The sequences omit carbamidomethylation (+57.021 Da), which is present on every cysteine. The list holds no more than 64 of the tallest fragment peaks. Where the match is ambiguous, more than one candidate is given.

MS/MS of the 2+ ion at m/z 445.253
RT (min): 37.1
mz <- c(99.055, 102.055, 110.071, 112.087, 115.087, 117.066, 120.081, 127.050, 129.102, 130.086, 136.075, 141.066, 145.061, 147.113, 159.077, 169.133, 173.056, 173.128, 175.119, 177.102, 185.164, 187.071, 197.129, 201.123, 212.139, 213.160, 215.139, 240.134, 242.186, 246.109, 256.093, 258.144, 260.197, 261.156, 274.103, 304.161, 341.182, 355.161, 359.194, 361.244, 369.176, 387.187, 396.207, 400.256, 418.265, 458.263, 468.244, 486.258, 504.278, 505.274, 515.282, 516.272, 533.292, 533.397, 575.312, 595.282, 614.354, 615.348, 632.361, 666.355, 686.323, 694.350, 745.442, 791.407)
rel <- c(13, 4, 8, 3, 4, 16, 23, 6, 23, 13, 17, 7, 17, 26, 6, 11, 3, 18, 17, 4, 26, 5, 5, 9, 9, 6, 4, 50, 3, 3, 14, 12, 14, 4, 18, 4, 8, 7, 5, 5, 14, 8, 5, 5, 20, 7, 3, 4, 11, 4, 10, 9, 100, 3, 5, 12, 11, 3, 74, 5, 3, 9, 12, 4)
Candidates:
- GSLVN[Deamidated]GTIK 99%
Modified residues: deamidation on N5 | Monoisotopic mass: 888.4916 Da | Matched intensity: 66% | Backbone bonds with an ion: 7 of 8 | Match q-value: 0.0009 | Precursor neutral mass: 888.491 Da | Order not shown by the fragments: G1-S2
Interpreted peaks: a2 117.066, b2-18 127.050, y1-18 129.102, y1-17 130.086, int GT-18 141.066, b2 145.061, y1 147.113, int GT 159.077, int N[Deamidated]G 173.056, int LV-28 185.164, int TI-18 197.129, y4-17^2+ 201.123, int LV 213.160, int TI 215.139, b3-18 240.134, y2-18 242.186, int N[Deamidated]GT-18 256.093, b3 258.144, y2 260.197, int N[Deamidated]GT 274.103, y3 361.244, int N[Deamidated]GTI 387.187, y4-18 400.256, y4 418.265, y5-18 515.282, y5 533.292, y6-18 614.354, y6 632.361, y7 745.442

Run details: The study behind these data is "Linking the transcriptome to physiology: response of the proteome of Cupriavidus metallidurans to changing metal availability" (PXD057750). The sample was sourced from Cupriavidus metallidurans CH34. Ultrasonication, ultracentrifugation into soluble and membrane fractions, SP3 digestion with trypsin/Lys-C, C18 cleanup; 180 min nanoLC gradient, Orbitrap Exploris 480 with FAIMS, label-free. Conditions of this sample: medium: Tris-buffered mineral salt medium with sodium gluconate. The enzyme used for digestion was trypsin. MS/MS on Orbitrap Exploris 480, fragmentation by HCD.